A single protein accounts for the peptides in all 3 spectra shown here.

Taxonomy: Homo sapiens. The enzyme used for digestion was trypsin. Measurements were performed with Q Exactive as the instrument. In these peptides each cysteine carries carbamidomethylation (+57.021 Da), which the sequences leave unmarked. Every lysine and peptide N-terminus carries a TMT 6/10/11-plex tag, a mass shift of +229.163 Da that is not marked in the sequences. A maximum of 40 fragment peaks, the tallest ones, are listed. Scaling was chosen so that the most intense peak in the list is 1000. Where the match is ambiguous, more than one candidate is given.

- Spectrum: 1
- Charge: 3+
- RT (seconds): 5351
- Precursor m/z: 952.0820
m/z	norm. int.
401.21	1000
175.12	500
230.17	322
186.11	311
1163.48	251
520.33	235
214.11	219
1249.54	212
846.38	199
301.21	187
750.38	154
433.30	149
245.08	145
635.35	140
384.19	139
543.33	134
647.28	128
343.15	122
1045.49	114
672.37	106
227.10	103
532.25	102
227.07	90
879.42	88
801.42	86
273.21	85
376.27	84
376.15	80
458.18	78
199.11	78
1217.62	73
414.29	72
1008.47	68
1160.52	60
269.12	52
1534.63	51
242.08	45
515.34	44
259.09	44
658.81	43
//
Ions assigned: y1 (175.12); PE-CO internal (199.11); ED-H2O internal (227.07); PE internal (227.10); intact tag (230.17); ED internal (245.08); EE internal (259.09); a1 (273.21); b1 (301.21); PYD internal (376.15); y3-NH3 (384.19); y3 (401.21); b2 (414.29); a3 (515.34); DRPY internal (532.25); b3 (543.33); b9 2+ (658.81); b4 (672.37); b5 (801.42); b12 2+ (846.38); b7 (1045.49); b8 (1160.52); y9 (1163.48)
Leading candidate: ALEEEEDDRPYDPEEEYDPER 0.99

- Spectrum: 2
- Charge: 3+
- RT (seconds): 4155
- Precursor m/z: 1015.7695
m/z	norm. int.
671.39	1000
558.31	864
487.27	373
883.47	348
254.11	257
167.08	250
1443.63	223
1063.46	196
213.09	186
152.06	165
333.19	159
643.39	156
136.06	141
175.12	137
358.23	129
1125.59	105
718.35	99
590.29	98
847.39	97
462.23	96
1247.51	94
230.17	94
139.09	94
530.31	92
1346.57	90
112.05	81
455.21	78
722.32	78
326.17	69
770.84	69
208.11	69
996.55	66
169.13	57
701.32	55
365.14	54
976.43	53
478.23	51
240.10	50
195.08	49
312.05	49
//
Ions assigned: y1 (175.12); PD internal (213.09); intact tag (230.17); IPD internal (326.17); y3 (333.19); b1 (358.23); PDLE internal (455.21); y4 (462.23); b2 (487.27); a3 (530.31); b3 (558.31); y5 (590.29); a4 (643.39); b4 (671.39); y6-NH3 (701.32); y6 (718.35); y13-H3PO4 2+ (722.32); y14-H3PO4 2+ (770.84); y7 (847.39); b6 (883.47); y8 (976.43); b7 (996.55); y9 (1063.46); b8 (1125.59); y11-H3PO4 (1247.51); y12-H3PO4 (1346.57); y13-H3PO4 (1443.63)
Leading candidate: QEAIPDLEDS(ph)PPVS(ph)DSEEQQESAR 0.98

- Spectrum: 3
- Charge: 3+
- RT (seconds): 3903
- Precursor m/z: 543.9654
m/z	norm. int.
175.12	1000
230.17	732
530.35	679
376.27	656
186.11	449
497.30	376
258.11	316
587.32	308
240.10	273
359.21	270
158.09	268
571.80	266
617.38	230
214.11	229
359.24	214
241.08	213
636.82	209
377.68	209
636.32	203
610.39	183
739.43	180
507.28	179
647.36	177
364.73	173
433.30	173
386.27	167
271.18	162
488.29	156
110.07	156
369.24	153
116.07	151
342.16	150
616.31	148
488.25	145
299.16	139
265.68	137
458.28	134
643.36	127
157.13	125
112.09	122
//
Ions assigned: imm(R-NH3) (112.09); y1-NH3 (158.09); y1 (175.12); intact tag (230.17); y2-NH3 (271.18); y3 (359.24); b1 (386.27); y4 (488.29); b2-NH3 (497.30); b6 2+ (507.28); b7 2+ (571.80); b3-NH3 (610.39); b8 2+ (636.32); b8 2+ M+1 (636.82); b4-NH3 (739.43)
Leading candidate: RQLEEQEEALR 0.99

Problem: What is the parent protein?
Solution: Death-inducer obliterator 1 (DIDO1, Q9BTC0).